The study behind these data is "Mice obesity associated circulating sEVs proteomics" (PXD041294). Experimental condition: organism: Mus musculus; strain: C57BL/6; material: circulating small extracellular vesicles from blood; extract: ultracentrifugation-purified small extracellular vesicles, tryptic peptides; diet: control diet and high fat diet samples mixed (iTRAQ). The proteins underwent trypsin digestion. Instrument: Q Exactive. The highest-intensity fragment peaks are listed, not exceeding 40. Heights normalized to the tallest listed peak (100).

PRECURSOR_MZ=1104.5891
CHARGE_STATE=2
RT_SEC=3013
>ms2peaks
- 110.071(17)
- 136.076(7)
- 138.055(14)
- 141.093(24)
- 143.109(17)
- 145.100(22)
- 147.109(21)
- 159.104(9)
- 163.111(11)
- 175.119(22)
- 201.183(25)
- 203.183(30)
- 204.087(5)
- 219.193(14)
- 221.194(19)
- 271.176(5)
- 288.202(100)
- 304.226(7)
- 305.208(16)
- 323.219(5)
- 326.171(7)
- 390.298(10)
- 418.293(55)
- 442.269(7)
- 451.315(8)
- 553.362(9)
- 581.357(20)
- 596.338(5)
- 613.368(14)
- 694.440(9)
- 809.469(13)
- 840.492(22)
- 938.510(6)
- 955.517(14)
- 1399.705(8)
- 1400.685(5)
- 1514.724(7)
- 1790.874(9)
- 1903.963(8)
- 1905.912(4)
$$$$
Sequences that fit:
1. [+304.2054]-LYIDETVN[+0.9840]DNIPLN[+0.9840]LR 98%
Molecular formula: C91[13C]7H158N23[15N]O33
Theoretical neutral mass: 2207.1628 Da
Precursor mass error: +0.4 ppm
Bond coverage: 10 of 15
Neutral mass: 2207.164 Da
Ion assignments:
136.08 → Imm-Y
175.12 → y1
271.18 → y2-NH3
288.20 → y2
326.17 → internal-PLN[+0.9840]
390.30 → a1
418.29 → b1
553.36 → a2
581.36 → b2
596.34 → y5-NH3
613.37 → y5
694.44 → b3
809.47 → b4
840.49 → y7
938.51 → b5
955.52 → y8
1399.71 → y12
1514.72 → y13
1790.87 → y15
1903.96 → b14-NH3